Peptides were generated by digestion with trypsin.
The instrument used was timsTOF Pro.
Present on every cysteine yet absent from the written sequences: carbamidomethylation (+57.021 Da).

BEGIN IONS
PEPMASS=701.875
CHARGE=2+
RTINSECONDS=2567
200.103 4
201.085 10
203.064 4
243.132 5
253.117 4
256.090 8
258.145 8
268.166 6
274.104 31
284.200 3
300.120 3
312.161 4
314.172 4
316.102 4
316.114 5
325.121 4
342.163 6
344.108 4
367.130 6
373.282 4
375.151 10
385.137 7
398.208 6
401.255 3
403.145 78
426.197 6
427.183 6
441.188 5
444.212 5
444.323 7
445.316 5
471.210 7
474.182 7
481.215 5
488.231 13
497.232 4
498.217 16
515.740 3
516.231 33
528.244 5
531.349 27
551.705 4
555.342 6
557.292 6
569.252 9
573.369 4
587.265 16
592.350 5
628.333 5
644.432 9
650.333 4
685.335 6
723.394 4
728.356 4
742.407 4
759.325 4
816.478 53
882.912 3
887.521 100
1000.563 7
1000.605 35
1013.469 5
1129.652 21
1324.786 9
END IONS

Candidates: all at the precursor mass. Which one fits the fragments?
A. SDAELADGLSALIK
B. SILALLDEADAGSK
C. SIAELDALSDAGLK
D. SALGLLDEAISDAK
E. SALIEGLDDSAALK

SDAELADGLSALIK, option A. Totals of matched b and y ions: 14 for A, 0 for B, 0 for C, 1 for D and 0 for E.

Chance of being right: 0.99
Fragment ions:
ion	m/z
b2	203.064
EL internal	243.132
b3-H2O	256.090
GLS internal	258.145
b3	274.104
AEL internal	314.172
DAE internal	316.114
y3	373.282
a4	375.151
b4-H2O	385.137
b4	403.145
y4	444.323
b5-H2O	498.217
b5	516.231
y5	531.349
b6-H2O	569.252
b6	587.265
y6	644.432
b8	759.325
y8	816.478
y9	887.521
y10	1000.605
y11	1129.652